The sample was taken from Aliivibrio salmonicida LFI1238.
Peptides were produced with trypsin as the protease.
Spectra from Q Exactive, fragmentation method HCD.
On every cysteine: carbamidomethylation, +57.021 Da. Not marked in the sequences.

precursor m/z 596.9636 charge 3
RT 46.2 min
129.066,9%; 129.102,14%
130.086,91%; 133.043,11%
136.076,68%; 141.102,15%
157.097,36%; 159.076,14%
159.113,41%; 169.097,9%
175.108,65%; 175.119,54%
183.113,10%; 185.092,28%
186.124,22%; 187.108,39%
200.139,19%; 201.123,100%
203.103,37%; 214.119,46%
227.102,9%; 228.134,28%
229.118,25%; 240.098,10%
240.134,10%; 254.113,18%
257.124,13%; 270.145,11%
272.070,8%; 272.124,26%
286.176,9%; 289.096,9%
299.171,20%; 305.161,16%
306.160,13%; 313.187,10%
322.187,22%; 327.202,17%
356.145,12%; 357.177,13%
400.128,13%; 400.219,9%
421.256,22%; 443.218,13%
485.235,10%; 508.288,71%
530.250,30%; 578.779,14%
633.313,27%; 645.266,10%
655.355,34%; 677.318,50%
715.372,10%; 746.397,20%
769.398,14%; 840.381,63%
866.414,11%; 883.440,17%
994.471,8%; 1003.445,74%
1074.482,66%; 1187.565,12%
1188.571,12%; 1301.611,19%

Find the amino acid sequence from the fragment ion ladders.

The precursor at m/z 596.9636 with charge 3+ has a neutral mass of 1787.869 Da.

Starting from water plus a proton (19.018), the y series reads from the C-terminus:
y1 175.119: +156.101 = R
y2 306.160: +131.041 = M
y3 443.218: +137.058 = H
y4 530.250: +87.032 = S
y5 677.318: +147.068 = F
y6 840.381: +163.063 = Y
y7 1003.445: +163.064 = Y
y8 1074.482: +71.037 = A
y9 1187.565: +113.083 = L/I
y10 1301.611: +114.046 = N
Intact peptide (MH+) less the final y ion: 487.27 = residues not identified by this step

From these steps alone: <gap 487.27>NLAYYFSHMR. Any L could be I.

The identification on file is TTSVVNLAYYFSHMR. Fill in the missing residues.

487.27 = TTSVV (calculated 487.264)
The peptide's calculated mass is 1787.866 Da.

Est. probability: 0.99
Annotation:
mz,ion
1003.445,y(7)
136.076,imm. Y
1074.482,y(8)
175.108,a(2)
840.381,y(6)
175.119,y(1)
677.318,y(5)
203.103,b(2)
530.250,y(4)
185.092,b(2)-H2O
272.124,b(3)-H2O
299.171,internal NLA
1301.611,y(10)
327.202,internal VNL
306.160,y(2)
443.218,y(3)
1188.571,y(9) isotope
1187.565,y(9)
313.187,internal VVN
400.219,internal SVVN
286.176,internal SVV
Likely also present: DLQQCMQNNFSVFR [z=3] - b(2) 229.118, y(2) 322.187, b(3) 357.177, y(3) 421.256, b(4) 485.235, y(4) 508.288, b(5) 645.266, y(5) 655.355, y(6) 769.398, y(7) 883.440